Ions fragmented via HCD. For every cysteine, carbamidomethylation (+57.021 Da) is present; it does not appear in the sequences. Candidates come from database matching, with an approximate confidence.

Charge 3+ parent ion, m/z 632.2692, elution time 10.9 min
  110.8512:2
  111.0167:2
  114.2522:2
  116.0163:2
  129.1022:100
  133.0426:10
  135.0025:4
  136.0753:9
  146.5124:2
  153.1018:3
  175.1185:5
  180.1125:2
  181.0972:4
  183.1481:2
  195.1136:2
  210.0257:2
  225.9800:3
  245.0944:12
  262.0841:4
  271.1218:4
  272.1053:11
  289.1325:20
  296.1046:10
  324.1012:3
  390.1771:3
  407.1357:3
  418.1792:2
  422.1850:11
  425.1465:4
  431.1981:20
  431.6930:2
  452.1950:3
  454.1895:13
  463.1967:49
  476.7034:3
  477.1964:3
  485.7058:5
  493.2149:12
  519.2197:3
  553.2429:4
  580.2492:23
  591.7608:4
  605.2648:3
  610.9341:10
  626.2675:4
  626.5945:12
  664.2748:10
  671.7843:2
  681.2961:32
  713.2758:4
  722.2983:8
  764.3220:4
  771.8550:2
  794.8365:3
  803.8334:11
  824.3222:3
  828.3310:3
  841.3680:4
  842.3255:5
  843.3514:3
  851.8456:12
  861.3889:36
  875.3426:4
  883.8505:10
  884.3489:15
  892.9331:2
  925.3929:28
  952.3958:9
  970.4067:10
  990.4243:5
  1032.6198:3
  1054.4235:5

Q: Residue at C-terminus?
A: R, arginine.

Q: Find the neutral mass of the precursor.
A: 1893.786 Da, the result of (m/z minus 1.00728) times 3.

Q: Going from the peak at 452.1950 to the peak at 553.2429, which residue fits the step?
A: The spacing of 101.0479 matches threonine (T), whose residue mass is 101.0477.

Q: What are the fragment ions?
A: {"175.1185": "y1 +R", "422.1850": "y3 +SC", "493.2149": "y4 +A", "580.2492": "y5 +S", "681.2961": "y6 +T", "828.3310": "y7 +M[Oxidation]", "925.3929": "y8 +P", "463.1967": "y8^2+", "1054.4235": "y9 +E", "591.7608": "y10^2+ +K", "671.7843": "y11^2+ +C", "722.2983": "y12^2+ +T", "803.8334": "y13^2+ +Y", "883.8505": "y14^2+ +C", "289.1325": "b2 +KC", "452.1950": "b3 +Y", "553.2429": "b4 +T", "713.2758": "b5 +C", "841.3680": "b6 +K", "970.4067": "b7 +E", "485.7058": "b7^2+", "664.2748": "y6-17", "861.3889": "y8-64", "431.1981": "y8-64^2+", "454.1895": "y8-18^2+", "990.4243": "y9-64", "794.8365": "y13-18^2+", "875.3426": "y14-17^2+", "271.1218": "b2-18", "272.1053": "b2-17", "952.3958": "b7-18", "476.7034": "b7-18^2+", "477.1964": "b7-17^2+", "851.8456": "b14-18^2+", "610.9341": "prec-64^3+", "626.2675": "prec-18^3+", "626.5945": "prec-17^3+", "245.0944": "PM[Oxidation] internal", "262.0841": "TC internal", "296.1046": "CY-28 internal", "324.1012": "CY internal", "390.1771": "TCK internal", "407.1357": "CYT-18 internal", "425.1465": "CYT internal", "519.2197": "TCKE internal", "133.0426": "imm. C(cam)", "136.0753": "imm. Y", "884.3489": "y14^2+ isotope"}

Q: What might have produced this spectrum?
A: KCYTCKEPM[Oxidation]TSASCR
Assignment confidence: 0.99

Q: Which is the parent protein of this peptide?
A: Secreted Ly-6/uPAR-related protein 1 (SLURP1, P55000), residues 24 to 38.